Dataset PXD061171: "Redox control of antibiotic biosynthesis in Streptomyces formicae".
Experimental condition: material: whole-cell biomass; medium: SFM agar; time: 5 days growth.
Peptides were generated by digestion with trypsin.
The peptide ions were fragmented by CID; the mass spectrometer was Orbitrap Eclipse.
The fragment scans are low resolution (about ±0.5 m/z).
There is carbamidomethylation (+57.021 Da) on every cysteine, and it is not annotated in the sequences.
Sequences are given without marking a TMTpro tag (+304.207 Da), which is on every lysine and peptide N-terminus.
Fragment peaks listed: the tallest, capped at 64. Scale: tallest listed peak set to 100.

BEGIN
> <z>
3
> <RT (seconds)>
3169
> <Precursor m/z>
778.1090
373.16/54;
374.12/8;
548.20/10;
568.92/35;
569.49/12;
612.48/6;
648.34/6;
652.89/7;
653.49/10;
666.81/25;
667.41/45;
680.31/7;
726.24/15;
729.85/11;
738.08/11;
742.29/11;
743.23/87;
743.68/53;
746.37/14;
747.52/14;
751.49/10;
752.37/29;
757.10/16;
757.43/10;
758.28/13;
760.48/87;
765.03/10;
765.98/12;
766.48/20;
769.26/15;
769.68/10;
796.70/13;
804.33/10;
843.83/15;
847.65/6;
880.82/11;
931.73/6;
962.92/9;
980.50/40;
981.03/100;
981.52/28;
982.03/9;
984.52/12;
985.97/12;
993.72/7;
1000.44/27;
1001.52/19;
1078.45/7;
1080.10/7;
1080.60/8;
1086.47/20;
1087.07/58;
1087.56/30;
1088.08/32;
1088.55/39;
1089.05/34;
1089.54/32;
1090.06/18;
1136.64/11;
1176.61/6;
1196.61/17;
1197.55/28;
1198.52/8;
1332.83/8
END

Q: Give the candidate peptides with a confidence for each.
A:
#1 GGEVGKPVPVGASTDPTR, 99%

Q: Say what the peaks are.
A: 373.16 [y3 +PTR], 747.52 [y7], 804.33 [y8 +G], 1000.44 [y10 +PV], 1196.61 [y12 +PV], 843.83 [y14²⁺ +GK], 985.97 [y17²⁺ +GEV], 548.20 [b3 +GGE], 1136.64 [b6 +VGK], 568.92 [b6²⁺], 1332.83 [b8 +PV], 667.41 [b8²⁺], 765.03 [b10²⁺ +PV], 981.03 [b15²⁺], 1080.10 [b17²⁺ +PT], 1001.52 [y10 iso1]